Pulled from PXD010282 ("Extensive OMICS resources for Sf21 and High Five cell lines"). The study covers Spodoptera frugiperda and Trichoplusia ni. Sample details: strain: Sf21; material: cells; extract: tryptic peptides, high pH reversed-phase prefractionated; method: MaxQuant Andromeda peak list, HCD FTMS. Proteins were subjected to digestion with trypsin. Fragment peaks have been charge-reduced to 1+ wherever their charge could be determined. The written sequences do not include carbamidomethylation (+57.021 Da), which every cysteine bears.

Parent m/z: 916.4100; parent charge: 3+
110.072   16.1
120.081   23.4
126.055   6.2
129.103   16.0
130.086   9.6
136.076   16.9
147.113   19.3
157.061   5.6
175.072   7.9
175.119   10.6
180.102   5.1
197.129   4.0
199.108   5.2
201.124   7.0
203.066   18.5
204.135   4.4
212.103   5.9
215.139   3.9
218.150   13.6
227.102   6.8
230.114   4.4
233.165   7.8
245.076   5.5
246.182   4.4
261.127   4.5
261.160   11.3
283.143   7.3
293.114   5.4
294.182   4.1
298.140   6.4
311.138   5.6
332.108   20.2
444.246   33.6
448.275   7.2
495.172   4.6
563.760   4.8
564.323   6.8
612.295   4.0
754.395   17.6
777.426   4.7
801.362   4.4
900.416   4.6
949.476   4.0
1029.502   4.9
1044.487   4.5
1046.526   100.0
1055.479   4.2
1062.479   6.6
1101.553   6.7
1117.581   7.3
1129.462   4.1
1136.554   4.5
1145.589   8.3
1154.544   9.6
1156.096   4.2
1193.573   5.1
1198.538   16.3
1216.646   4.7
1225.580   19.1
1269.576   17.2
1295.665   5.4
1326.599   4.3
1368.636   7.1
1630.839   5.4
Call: SDEYFYGVTLSASHQSETWDPEAK, probability 0.90
Calculated monoisotopic mass: 2746.2035 Da
Intensity explained: 35%
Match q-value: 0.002
Precursor neutral mass: 2746.208 Da
Annotated peaks: imm. H at 110.072 | imm. F at 120.081 | y1-H2O at 129.103 | y1-NH3 at 130.086 | imm. Y at 136.076 | y1 at 147.113 | a2 at 175.072 | y2-NH3 at 201.124 | b2 at 203.066 | y2 at 218.150 | internal-PEA at 298.140 | b3 at 332.108 | y4 at 444.246 | b4 at 495.172 | y19-H2O++ at 1044.487 | y9 at 1062.479